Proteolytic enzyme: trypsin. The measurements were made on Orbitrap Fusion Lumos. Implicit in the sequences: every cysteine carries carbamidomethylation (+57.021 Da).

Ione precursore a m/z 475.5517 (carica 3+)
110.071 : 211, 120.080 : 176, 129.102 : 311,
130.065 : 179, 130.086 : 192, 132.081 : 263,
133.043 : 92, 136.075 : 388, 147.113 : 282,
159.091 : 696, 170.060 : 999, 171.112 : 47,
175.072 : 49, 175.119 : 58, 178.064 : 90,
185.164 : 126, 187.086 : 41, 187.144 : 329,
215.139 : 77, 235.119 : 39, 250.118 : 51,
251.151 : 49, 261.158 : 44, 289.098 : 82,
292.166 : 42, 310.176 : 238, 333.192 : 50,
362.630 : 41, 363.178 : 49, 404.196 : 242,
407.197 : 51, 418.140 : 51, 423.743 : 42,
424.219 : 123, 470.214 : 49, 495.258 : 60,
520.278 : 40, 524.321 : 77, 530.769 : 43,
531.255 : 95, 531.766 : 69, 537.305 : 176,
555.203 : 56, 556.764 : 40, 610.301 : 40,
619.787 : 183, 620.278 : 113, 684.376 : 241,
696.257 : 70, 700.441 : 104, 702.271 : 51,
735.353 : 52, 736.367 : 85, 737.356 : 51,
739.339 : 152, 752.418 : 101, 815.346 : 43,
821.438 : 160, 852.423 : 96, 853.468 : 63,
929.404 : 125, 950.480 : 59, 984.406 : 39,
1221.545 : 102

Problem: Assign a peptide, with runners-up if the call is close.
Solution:
1) WCQEHFLNYK (firm, 99%)

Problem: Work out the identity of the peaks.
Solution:
y1: 147.113
y2: 310.176
y3: 424.219
y4: 537.305
y5: 684.376
y6: 821.438
y7: 950.480
y9++: 619.787
y1-H2O: 129.102
y1-NH3: 130.086
y2-H2O: 292.166
y3-NH3: 407.197
y4-NH3: 520.278
y8-H2O++: 530.769
y8-NH3++: 531.255
y9-NH3: 1221.545
b5-NH3++: 362.630
b7-NH3: 984.406
internal CQ: 289.098
internal CQE: 418.140
internal CQEH: 555.203
H immonium: 110.071
F immonium: 120.080
C(cam) immonium: 133.043
Y immonium: 136.075
W immonium: 159.091

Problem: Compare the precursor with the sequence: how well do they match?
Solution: -0.7 ppm, based on a calculated m/z of 475.5520.

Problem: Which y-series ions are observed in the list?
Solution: y1, y2, y3, y4, y5, y6, y7 and y9.

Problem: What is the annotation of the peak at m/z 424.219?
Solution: m/z 424.219 is identified as y3, representing the last 3 residues (NYK), charge 1+.